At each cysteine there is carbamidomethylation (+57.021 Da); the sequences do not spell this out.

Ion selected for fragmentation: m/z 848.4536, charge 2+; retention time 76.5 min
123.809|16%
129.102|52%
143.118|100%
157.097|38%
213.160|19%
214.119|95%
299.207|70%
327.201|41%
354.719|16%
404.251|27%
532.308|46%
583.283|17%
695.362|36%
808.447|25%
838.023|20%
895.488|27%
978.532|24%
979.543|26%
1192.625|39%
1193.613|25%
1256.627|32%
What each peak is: 404.251 = y4; 532.308 = y6; 695.362 = y7; 808.447 = y8; 895.488 = y9; 1256.627 = y12; 157.097 = b2; 214.119 = b3; 327.201 = b4; 299.207 = y3-H2O; 1192.625 = y12-CH4SO; 129.102 = a2
Proposed sequence: GVGIIDVM(ox)SLYGASAVK
Conf.: 99%
Not ruled out: none in contention
Precursor mass error: +0.8 ppm; Matched intensity: 67%; Precursor neutral mass: 1694.893 Da; Residues the ladder does not order: G1-V2, D6-M8, G12-A13, S14-K17

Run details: Species listed for the study: Streptococcus pneumoniae TIGR4 and Streptococcus pneumoniae D39. Recorded for this sample: strain: TIGR4; genotype: wild type; material: cell lysate; extract: size-exclusion fractions 4-5, >10 kDa, SDS-PAGE band. Peptides were produced with trypsin as the protease. These spectra were measured on Q Exactive HF.